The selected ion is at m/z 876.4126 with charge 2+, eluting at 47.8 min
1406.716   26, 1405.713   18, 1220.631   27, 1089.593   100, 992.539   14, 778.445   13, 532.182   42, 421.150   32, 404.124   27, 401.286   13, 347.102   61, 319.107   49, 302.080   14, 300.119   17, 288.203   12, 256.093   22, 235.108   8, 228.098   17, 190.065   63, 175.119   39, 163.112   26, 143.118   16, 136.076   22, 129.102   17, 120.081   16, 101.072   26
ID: (+57.02)-C(+57.02)EGQMPDVTFELLR
Est. probability: 65%
Other candidates: C(+57.02)E(+57.02)GQMPDVTFELLR [5%]
Same sequence; the site is what is uncertain.
Neutral mass: 1750.811 Da
Annotated peaks (best match):
1406.716   26 y12 13C, 1405.713   18 y12, 1220.631   27 y10, 1089.593   100 y9, 992.539   14 y8, 778.445   13 y6, 532.182   42 b4, 421.150   32 ?, 404.124   27 b3, 401.286   13 y3, 347.102   61 b2, 319.107   49 a2, 302.080   14 ?, 300.119   17 ?, 288.203   12 y2, 256.093   22 ?, 235.108   8 ?, 228.098   17 ?, 190.065   63 a1, 175.119   39 y1, 163.112   26 ?, 143.118   16 ?, 136.076   22 ?, 129.102   17 ?, 120.081   16 imm(F), 101.072   26 imm(Q)

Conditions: Sample: Equus caballus. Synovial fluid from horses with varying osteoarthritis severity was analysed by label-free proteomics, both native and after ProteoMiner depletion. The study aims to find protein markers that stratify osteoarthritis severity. Sample details: material: synovial fluid; extract: native (no depletion). Proteolytic enzyme: trypsin. Source instrument: Q Exactive.